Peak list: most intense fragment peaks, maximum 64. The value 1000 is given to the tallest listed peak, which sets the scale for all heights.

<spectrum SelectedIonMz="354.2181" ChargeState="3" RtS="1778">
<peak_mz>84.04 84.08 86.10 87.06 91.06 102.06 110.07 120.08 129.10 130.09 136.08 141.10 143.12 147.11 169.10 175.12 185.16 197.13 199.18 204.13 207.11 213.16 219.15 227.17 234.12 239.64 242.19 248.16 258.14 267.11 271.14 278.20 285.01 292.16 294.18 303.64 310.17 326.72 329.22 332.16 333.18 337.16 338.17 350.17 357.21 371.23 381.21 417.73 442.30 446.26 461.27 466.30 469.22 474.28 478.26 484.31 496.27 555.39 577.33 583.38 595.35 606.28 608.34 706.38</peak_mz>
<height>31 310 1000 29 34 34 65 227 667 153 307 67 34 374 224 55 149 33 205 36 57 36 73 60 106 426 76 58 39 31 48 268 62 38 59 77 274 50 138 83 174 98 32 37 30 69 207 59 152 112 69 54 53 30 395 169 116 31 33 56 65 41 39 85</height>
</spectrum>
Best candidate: LLKEVPAYK [almost certain]
Modifications: none; Elemental formula: C51H85N11O13; Calculated mass: 1059.6328 Da; Precursor mass error: -0.3 ppm; Matched intensity: 68%; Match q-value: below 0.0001; From protein: 40S ribosomal protein S25 (100116025, A0A7M7LIR7); Residues: 57-65; Precursor neutral mass: 1059.632 Da; Order taken from the database: none
Fragment matches:
ion	m/z
imm E-H2O	84.04
imm K-NH3	84.08
imm L/I	86.10
imm E	102.06
y1-H2O	129.10
y1-NH3	130.09
imm Y	136.08
PA-CO internal	141.10
y1	147.11
PA internal	169.10
VP internal	197.13
a2	199.18
b2	227.17
y4 2+	239.64
LK internal	242.19
KE internal	258.14
y2-H2O	292.16
y2	310.17
PAY internal	332.16
KEV internal	357.21
LKE internal	371.23
y3	381.21
y7 2+	417.73
b4-H2O	466.30
y8 2+	474.28
y4	478.26
b4	484.31
a5	555.39
y5	577.33
b5	583.38
y6	706.38

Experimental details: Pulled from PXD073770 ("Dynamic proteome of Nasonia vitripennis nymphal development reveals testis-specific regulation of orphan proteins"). The sample material stems from Nasonia vitripennis. The enzyme used for digestion was trypsin. Data acquired on Q Exactive HF.